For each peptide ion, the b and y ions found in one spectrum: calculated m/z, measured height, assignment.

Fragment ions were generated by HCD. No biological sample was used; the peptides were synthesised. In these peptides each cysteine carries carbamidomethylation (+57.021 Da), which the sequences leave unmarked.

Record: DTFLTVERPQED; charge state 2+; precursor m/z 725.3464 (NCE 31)
134.0448 <2> (y1); 217.0819 <16> (b2); 263.0874 <1> (y2); 364.1503 <28> (b3); 391.1460 <1> (y3); 436.7090 <1> (y7++)
477.2344 <7> (b4); 488.1987 <17> (y4); 543.7749 <1> (y9++); 578.2820 <6> (b5); 644.2998 <22> (y5); 658.8277 <1> (b11++)
677.3505 <1> (b6); 773.3424 <45> (y6); 806.3931 <1> (b7); 872.4108 <44> (y7); 962.4942 <12> (b8); 973.4585 <100> (y8)
1059.5470 <1> (b9); 1086.5426 <28> (y9); 1187.6055 <2> (b10); 1233.6110 <5> (y10)

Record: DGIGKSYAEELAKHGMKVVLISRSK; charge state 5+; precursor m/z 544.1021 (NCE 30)
147.1128 <62> (y1); 173.0557 <34> (b2); 286.1397 <31> (b3); 352.2267 <12> (y6++); 401.7609 <19> (y7++); 452.2711 <24> (y12+++)
477.2780 <75> (y4); 494.9694 <14> (y13+++); 518.6484 <58> (y14+++); 556.3431 <93> (y15+++); 590.3621 <87> (y5); 599.3574 <77> (y16+++)
642.3715 <99> (y17+++); 666.0506 <59> (y18+++); 677.9030 <52> (y12++); 703.4461 <81> (y6); 709.7137 <15> (b20+++); 720.4050 <28> (y19+++)
721.3515 <25> (b7); 749.4157 <100> (y20+++); 777.4691 <18> (y14++); 792.3887 <24> (b8); 802.5145 <40> (y7); 811.1212 <16> (y22+++)
921.4312 <13> (b9)

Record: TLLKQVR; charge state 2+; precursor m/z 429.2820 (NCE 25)
175.1190 <8> (y1); 215.1390 <47> (b2); 265.6741 <6> (y4++); 274.1874 <4> (y2); 322.2161 <61> (y5++); 328.2231 <6> (b3)
378.7581 <22> (y6++); 402.2459 <29> (y3); 530.3409 <52> (y4); 584.3766 <1> (b5); 643.4250 <100> (y5); 683.4450 <4> (b6)
756.5090 <1> (y6)

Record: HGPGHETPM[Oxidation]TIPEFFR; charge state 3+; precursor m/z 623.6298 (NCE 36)
175.0846 <1> (b4++); 175.1190 <10> (y1); 195.0876 <12> (b2); 243.6140 <8> (b5++); 292.1404 <1> (b3); 308.1353 <9> (b6++)
322.1874 <2> (y2); 348.1792 <6> (y5++); 349.1619 <6> (b4); 358.6592 <7> (b7++); 407.1855 <4> (b8++); 469.2558 <14> (y3)
480.7032 <13> (b9++); 486.2208 <9> (b5); 598.2984 <8> (y4); 615.2634 <7> (b6); 695.3511 <100> (y5); 716.3110 <17> (b7)
808.4352 <10> (y6); 909.4828 <19> (y7); 1056.5183 <2> (y8); 1153.5710 <3> (y9)

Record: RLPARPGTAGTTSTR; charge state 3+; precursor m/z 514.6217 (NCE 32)
175.1190 <53> (y1); 270.1924 <17> (b2); 276.1666 <5> (y2); 297.6954 <70> (b5++); 346.2217 <1> (b6++); 363.1987 <5> (y3)
374.7325 <2> (b7++); 425.2563 <4> (b8++); 438.2823 <11> (b4); 460.7749 <4> (b9++); 464.2463 <12> (y4); 474.7409 <15> (y10++)
489.2856 <9> (b10++); 539.8094 <8> (b11++); 565.2940 <9> (y5); 588.3100 <2> (y12++); 590.3333 <25> (b12++); 594.3834 <2> (b5)
622.3155 <34> (y6); 633.8493 <32> (b13++); 636.8364 <99> (y13++); 684.3731 <37> (b14++); 693.3784 <100> (y14++); 794.4003 <7> (y8)
851.4218 <9> (y9); 948.4745 <35> (y10)

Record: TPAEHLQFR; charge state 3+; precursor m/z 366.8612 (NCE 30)
175.1190 <29> (y1); 199.1077 <6> (b2); 270.1448 <2> (b3); 282.1686 <5> (y4++); 322.1874 <33> (y2); 350.6981 <100> (y5++)
415.2194 <23> (y6++); 450.2459 <89> (y3); 450.7379 <87> (y7++); 499.2643 <43> (y8++); 563.3300 <95> (y4); 700.3889 <48> (y5)
829.4315 <24> (y6); 900.4686 <21> (y7)

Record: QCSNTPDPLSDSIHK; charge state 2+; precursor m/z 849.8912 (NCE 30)
147.1128 <4> (y1); 284.1717 <17> (y2); 289.0965 <17> (b2); 376.1285 <3> (b3); 448.7455 <3> (y8++); 484.2878 <14> (y4)
490.1714 <3> (b4); 554.7853 <7> (y10++); 591.2191 <9> (b5); 599.3148 <3> (y5); 686.3468 <15> (y6); 776.8384 <4> (b14++)
803.2988 <4> (b7); 896.4836 <69> (y8); 1011.5106 <8> (y9); 1108.5634 <100> (y10); 1209.6110 <10> (y11); 1323.6539 <7> (y12)
1410.6859 <13> (y13)

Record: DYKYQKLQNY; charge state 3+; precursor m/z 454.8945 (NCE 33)
182.0812 <100> (y1); 279.0975 <20> (b2); 296.1241 <8> (y2); 407.1925 <5> (b3); 413.7083 <3> (b6++); 424.1827 <2> (y3)
470.2504 <4> (b7++); 534.2797 <16> (b8++); 542.7929 <4> (y8++); 570.2559 <13> (b4); 665.3617 <5> (y5); 698.3144 <15> (b5)
793.4203 <2> (y6); 826.4094 <3> (b6); 939.4935 <4> (b7); 956.4836 <2> (y7); 1067.5520 <2> (b8)

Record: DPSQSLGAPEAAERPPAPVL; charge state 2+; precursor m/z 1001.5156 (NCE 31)
213.0870 <5> (b2); 231.1703 <1> (y2); 300.1190 <6> (b3); 328.2231 <7> (y3); 428.1776 <12> (b4); 515.2096 <15> (b5)
593.3657 <15> (y6); 623.8431 <5> (y12++); 628.2937 <12> (b6); 685.3151 <15> (b7); 744.4145 <1> (y15++); 749.4669 <9> (y7)
756.3522 <32> (b8); 837.9077 <1> (b17++); 851.9598 <1> (y17++); 878.5094 <6> (y8); 886.4341 <1> (b18++); 935.9683 <1> (b19++)
944.0021 <1> (y19++); 949.5466 <10> (y9); 982.4476 <1> (b10); 1020.5837 <11> (y10); 1053.4847 <1> (b11); 1124.5219 <1> (b12)
1149.6262 <3> (y11); 1246.6790 <100> (y12); 1317.7162 <10> (y13); 1374.7375 <28> (y14); 1409.6655 <2> (b14); 1487.8217 <4> (y15)
1574.8536 <2> (y16)

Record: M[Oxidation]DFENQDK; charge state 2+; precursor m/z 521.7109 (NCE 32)
147.1128 <79> (y1); 262.1397 <30> (y2); 263.0696 <53> (b2); 504.2412 <85> (y4); 633.2839 <100> (y5); 780.3522 <100> (y6)
895.3792 <81> (y7)

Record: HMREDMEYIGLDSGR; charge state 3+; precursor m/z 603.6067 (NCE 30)
175.1190 <3> (y1); 232.1404 <1> (y2); 269.1067 <1> (b2); 274.1454 <1> (y5++); 319.1725 <20> (y3); 335.1423 <15> (b5++)
359.1981 <2> (y7++); 400.6625 <6> (b6++); 425.2078 <1> (b3); 434.1994 <13> (y4); 465.1838 <38> (b7++); 546.7155 <43> (b8++)
547.2834 <7> (y5); 603.2575 <4> (b9++); 604.3049 <100> (y6); 631.7682 <6> (b10++); 669.2773 <4> (b5); 717.3890 <21> (y7)
745.8238 <1> (b12++); 770.8566 <2> (y13++); 800.3178 <3> (b6); 836.3769 <5> (y14++); 880.4523 <9> (y8); 929.3604 <23> (b7)
1009.4949 <2> (y9); 1092.4237 <20> (b8); 1140.5354 <1> (y10); 1205.5078 <1> (b9); 1262.5293 <2> (b10)